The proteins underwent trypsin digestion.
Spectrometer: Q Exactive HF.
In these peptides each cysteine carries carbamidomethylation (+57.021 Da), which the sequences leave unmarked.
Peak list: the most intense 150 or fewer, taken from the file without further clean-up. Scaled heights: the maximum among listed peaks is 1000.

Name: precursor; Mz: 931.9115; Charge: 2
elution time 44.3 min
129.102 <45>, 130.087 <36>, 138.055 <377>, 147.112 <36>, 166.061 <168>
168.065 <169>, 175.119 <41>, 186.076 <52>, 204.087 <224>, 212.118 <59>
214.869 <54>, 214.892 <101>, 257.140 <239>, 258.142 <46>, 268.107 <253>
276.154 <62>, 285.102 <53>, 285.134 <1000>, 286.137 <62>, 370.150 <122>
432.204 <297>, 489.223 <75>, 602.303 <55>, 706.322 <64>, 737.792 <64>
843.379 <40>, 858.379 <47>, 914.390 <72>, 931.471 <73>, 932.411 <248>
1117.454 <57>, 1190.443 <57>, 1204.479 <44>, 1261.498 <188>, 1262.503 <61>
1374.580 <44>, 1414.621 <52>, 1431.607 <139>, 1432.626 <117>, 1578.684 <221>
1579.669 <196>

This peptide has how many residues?
Peptide length = 17 residues.

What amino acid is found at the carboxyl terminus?
K (lysine).

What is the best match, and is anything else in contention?
FHFGLGSGGCHSDDIEK (high, 99%)

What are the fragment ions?
* 147.112 = y(1)
* 276.154 = y(2)
* 706.322 = y(6)
* 843.379 = y(7)
* 1117.454 = y(10)
* 1204.479 = y(11)
* 1261.498 = y(12)
* 1374.580 = y(13)
* 1431.607 = y(14)
* 1578.684 = y(15)
* 858.379 = y(16)++
* 285.134 = b(2)
* 432.204 = b(3)
* 489.223 = b(4)
* 602.303 = b(5)
* 737.792 = b(14)++
* 129.102 = y(1)-H2O
* 130.087 = y(1)-NH3
* 258.142 = y(2)-H2O
* 257.140 = a(2)
* 286.137 = b(2) iso1
* 1262.503 = y(12) iso1

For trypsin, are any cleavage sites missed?
Zero.